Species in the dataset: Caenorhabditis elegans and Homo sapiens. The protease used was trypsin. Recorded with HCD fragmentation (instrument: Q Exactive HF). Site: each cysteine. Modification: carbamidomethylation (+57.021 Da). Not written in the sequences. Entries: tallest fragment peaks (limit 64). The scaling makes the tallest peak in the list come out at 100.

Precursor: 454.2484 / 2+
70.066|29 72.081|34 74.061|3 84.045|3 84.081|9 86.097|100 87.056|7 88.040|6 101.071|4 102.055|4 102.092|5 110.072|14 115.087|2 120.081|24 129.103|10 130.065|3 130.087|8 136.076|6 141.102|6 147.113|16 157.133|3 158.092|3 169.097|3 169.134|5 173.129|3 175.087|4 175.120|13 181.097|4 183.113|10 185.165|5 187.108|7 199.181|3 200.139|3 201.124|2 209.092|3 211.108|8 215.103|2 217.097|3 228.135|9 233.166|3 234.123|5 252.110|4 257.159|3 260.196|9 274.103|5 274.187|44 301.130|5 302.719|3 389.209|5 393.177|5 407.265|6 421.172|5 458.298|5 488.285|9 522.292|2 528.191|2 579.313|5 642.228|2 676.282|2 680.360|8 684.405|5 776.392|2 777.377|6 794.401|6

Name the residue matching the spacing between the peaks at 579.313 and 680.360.
For a gap of 101.047, the match is threonine (T), with residue mass 101.048.

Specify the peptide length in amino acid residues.
8 residues.

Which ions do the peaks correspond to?
- 74.06: immonium T
- 84.08: immonium K-NH3
- 86.10: immonium L/I
- 87.06: immonium N
- 88.04: immonium D
- 120.08: immonium F
- 129.10: y_1-H2O
- 130.09: y_1-NH3
- 147.11: y_1
- 200.14: a_2
- 211.11: b_2-NH3
- 228.14: b_2
- 260.20: y_2
- 274.10: internal TGD
- 407.27: y_3
- 421.17: internal TGDF
- 522.29: y_4
- 579.31: y_5
- 680.36: y_6
- 776.39: y_7-H2O
- 777.38: y_7-NH3
- 794.40: y_7

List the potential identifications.
LNTGDFIK
Probability correct: 0.99
Other candidates: none